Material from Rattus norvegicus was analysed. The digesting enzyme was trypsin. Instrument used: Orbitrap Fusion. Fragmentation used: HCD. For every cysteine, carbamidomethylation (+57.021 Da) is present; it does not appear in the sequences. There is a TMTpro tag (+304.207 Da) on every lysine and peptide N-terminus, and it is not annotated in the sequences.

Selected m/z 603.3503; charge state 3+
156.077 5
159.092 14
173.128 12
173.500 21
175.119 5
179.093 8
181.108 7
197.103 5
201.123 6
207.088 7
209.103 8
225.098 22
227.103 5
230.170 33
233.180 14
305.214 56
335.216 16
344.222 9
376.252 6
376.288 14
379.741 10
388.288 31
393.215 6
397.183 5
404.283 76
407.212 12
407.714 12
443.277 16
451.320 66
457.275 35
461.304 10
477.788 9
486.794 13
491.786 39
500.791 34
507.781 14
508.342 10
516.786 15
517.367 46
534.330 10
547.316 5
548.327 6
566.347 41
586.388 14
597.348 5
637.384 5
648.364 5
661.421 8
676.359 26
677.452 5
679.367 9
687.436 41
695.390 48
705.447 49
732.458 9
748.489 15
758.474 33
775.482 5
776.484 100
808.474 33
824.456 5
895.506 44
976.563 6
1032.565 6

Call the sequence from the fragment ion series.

The uncharged mass of the precursor at m/z 603.3503 (3+) is 1807.029 Da.

Reading from the C-terminal end, the y series starts at water plus a proton (19.018):
y1 451.320: +432.302 = K(+304.21)
y2 566.347: +115.027 = D
y3 695.390: +129.043 = E
y4 808.474: +113.084 = L/I
y5 895.506: +87.032 = S
y6 1032.565: +137.059 = H
Beyond the last y ion, up to the whole peptide (MH+): 775.47 = a gap, left open

b ions in order from the N-terminus, measured from a proton (1.007):
b1 404.283: +403.276 = V with the terminal +304.21
b2 517.367: +113.084 = L/I
b4 705.447: +188.080 = a gap (could be G + M, or S + T, in either order)
b5 776.484: +71.037 = A

Reading, N- to C-terminus: VL(188.080 Da)AHSLEDK (unresolved stretches are given as masses). Any L could be I.

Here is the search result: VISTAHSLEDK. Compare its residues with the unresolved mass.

Gap 188.080 -> ST (188.080)
Total: 1807.034 Da calculated, 1807.029 Da from the precursor.

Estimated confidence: 0.99
Fragment annotation:
y1 451.320
y2 566.347
y3 695.390
y4 808.474
y5 895.506
y6 1032.565
y6^2 516.786
b1 404.283
b2 517.367
b4 705.447
b5 776.484
b6^2 457.275
b7^2 500.791
b10^2 679.367
y6-18^2 507.781
b3-18 586.388
b4-18 687.436
b5-18 758.474
b7-18^2 491.786
a1 376.288
a4 677.452
a5 748.489
precursor-18^3 597.348
internal IS-28 173.128
internal AH-28 181.108
internal HS-28 197.103
internal IS 201.123
internal HS-18 207.088
internal AH 209.103
internal HS 225.098
internal STAH 397.183
intact tag 305.214